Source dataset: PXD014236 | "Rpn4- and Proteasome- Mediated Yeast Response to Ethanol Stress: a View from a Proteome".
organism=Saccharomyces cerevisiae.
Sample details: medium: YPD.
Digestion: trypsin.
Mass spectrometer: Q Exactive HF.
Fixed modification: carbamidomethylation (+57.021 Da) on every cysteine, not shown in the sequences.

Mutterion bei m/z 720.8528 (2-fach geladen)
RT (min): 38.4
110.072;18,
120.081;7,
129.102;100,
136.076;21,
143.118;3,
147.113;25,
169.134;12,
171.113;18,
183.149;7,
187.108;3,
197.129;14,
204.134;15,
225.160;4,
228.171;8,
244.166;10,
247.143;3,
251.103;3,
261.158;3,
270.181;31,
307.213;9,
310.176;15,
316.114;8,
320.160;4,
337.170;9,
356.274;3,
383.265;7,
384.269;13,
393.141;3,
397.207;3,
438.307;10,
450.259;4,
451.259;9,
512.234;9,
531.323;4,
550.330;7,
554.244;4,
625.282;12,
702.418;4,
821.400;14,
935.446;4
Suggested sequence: VKYDNPVAEDYK
Reliability: confident, 99%
Cleavages seen: 7 of 11
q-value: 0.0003
From protein: ADP-ribosylation factor GTPase-activating protein GCS1 (GCS1, P35197)
Location: 104-115
Measured neutral mass: 1439.691 Da
Marked peaks: 129.102 = y_1-H2O, 136.076 = imm(Y), 147.113 = y_1, 228.171 = b_2, 310.176 = y_2, 316.114 = internal-AED, 393.141 = internal-YDN, 397.207 = internal-PVAE, 512.234 = internal-PVAED, 554.244 = y_4, 625.282 = y_5, 821.400 = y_7, 935.446 = y_8